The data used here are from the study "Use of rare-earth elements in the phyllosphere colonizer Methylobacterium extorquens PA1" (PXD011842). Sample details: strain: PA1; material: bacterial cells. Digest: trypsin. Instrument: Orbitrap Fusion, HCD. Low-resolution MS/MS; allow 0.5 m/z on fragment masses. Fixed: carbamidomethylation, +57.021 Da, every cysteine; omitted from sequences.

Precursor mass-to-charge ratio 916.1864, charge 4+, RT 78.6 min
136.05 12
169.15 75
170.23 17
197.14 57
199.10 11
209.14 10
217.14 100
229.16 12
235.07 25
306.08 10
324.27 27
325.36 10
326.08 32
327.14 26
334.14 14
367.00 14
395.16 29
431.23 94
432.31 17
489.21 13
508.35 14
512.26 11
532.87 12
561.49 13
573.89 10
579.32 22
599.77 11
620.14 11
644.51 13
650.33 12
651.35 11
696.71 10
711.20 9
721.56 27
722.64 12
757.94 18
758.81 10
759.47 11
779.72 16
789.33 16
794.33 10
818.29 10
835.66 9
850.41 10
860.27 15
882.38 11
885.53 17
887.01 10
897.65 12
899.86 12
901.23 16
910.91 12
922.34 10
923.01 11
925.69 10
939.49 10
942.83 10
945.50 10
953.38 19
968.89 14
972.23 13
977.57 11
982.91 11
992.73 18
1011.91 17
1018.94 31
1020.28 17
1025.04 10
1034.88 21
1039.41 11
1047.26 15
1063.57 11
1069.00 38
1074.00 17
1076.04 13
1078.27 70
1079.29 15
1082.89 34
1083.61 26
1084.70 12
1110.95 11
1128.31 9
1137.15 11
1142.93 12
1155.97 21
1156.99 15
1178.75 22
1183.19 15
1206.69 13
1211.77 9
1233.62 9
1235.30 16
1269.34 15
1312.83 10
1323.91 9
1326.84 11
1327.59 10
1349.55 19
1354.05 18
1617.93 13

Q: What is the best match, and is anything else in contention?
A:
- SVHAIAAAQQSGLDVSEHYAGAFKDWYAAGEPVES (confidence 99%)

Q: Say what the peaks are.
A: y2 = 235.07 | y3 = 334.14 | y4 = 431.23 | y9 = 922.34 | b3 = 324.27 | b4 = 395.16 | b5 = 508.35 | b6 = 579.32 | b7 = 650.33 | b7²⁺ = 326.08 | b10 = 977.57 | b11²⁺ = 532.87 | b12²⁺ = 561.49 | b19²⁺ = 982.91 | b20²⁺ = 1018.94 | b21²⁺ = 1047.26 | b22²⁺ = 1082.89 | b23²⁺ = 1155.97 | b31³⁺ = 1078.27 | b2-H2O = 169.15 | a13 = 1206.69 | Y immonium = 136.05 | y4 iso1 = 432.31

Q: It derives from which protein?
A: Sulfurtransferase (KEC54_25895, A0AAX3WDZ6), residues 73 to 107; number of other genes with the same peptide: 1.

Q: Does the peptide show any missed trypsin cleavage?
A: 1 missed: after K24.